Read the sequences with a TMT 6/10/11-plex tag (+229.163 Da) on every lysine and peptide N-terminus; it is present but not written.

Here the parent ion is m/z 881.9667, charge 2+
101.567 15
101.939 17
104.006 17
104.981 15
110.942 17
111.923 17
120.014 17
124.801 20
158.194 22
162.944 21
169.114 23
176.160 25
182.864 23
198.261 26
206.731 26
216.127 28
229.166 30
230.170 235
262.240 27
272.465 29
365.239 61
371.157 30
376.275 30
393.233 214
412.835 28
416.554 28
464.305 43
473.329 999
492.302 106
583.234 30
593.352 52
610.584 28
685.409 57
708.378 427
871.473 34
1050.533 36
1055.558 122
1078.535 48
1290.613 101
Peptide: YVTDPSGEPDPK
Estimated confidence: 99%
Next best: nothing close
Modifications: only the fixed ones
Formula: C73[13C]8H125N15[15N]2O26
Share of listed intensity explained: 84%
Cleavages seen: 8 of 11
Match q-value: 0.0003
Source protein: NADH dehydrogenase [ubiquinone] 1 beta subcomplex subunit 7 (NDUFB7, A0A8C0SWL5)
Neutral mass: 1761.919 Da
Order taken from the database: P5-S6, G7-E8, P9-D10
Identified fragments:
473.33,y(2)
708.38,b(4)
230.17,intact tag
393.23,b(1)
1055.56,y(8)
492.30,b(2)
1290.61,b(10)
365.24,a(1)
685.41,y(4)
593.35,b(3)
1078.54,b(8)
464.31,a(2)
1050.53,a(8)
871.47,y(6)
583.23,int(PSGEPD)
371.16,int(PSGE)
376.28,y(1)

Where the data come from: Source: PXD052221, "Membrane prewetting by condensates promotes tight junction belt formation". The material is from Canis lupus familiaris. APEX2 biotin-phenol labelling, SP3 digestion with trypsin, TMT10plex labelling, high-pH fractionation into 6 fractions, nanoLC on Orbitrap Fusion Lumos, data-dependent acquisition. Sample conditions: strain: MDCK-II. Cleaved with trypsin. Instrument used: Orbitrap Fusion Lumos.